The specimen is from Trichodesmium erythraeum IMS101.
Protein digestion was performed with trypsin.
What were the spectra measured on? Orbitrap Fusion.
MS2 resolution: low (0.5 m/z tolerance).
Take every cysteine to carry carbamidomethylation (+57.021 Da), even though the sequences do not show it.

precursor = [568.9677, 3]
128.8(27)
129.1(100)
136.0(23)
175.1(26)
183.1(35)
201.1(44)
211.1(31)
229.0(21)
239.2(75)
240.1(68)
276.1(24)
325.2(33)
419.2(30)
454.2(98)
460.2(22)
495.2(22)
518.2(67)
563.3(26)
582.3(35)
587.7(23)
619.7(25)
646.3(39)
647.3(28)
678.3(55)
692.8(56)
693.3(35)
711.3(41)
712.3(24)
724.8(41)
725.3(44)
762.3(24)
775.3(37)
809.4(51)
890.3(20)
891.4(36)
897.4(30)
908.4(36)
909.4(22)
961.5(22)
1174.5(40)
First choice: QKPLNYWEKPVM[Oxidation]R [secure, 99%]
PTMs: oxidation on M12 | Calculated mass: 1703.8817 Da | Mass error: -0.3 ppm | Explained intensity: 37% | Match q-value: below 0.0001 | Observed mass: 1703.881 Da
Fragment ions:
175.1,y(1)
211.1,y(3) 2+
518.2,y(4)
646.3,y(5)
775.3,y(6)
961.5,y(7)
619.7,y(9) 2+
725.3,y(11) 2+
129.1,b(2) 2+
692.8,b(11) 2+
239.2,b(2)-H2O
229.0,a(2)
136.0,imm. Y